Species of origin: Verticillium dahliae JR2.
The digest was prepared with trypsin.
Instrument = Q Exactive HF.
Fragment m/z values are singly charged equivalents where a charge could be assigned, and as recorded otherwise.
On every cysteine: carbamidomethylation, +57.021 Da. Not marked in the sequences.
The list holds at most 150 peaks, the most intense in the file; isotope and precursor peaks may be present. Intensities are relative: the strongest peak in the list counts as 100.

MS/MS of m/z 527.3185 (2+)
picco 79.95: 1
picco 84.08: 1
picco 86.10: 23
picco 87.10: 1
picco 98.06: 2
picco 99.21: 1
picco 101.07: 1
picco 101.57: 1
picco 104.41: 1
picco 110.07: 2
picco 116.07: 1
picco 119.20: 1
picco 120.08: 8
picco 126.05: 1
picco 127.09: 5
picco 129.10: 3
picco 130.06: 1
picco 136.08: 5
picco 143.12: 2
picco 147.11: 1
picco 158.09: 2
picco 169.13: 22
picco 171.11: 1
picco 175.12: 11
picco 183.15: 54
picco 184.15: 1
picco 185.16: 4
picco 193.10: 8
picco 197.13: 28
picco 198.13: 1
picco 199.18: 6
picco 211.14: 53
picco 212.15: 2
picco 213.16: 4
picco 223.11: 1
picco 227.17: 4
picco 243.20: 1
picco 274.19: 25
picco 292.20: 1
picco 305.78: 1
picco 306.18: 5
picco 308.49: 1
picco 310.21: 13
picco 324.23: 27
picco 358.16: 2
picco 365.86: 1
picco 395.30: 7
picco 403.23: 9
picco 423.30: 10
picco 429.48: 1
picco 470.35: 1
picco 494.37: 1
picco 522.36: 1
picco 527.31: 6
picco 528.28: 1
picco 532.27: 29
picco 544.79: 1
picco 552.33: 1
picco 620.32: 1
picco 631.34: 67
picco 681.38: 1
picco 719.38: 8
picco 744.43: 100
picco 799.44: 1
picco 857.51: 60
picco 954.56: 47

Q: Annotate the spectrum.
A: {"175.12": "y1", "274.19": "y2", "403.23": "y3", "532.27": "y4", "631.34": "y5", "744.43": "y6", "857.51": "y7", "954.56": "y8", "197.13": "b2", "310.21": "b3", "423.30": "b4", "522.36": "b5", "158.09": "y1-NH3", "292.20": "b3-H2O", "169.13": "a2", "395.30": "a4", "494.37": "a5", "183.15": "int(PL-CO)", "185.16": "int(LV-CO)", "199.18": "int(LL-CO)", "211.14": "int(PL)", "213.16": "int(LV)", "227.17": "int(LL)", "324.23": "int(PLL)", "358.16": "int(VEE)", "681.38": "int(PLLVEE)", "86.10": "imm(L/I)", "87.10": "imm(L/I) iso1", "184.15": "int(PL-CO) iso1", "198.13": "b2 iso1", "212.15": "int(PL) iso1"}

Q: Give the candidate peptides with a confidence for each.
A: VPLLVEEVR
Assignment confidence: 99%

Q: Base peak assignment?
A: Assignment for m/z 744.43: y6, i.e. the last 6 residues (LVEEVR), charge 1+.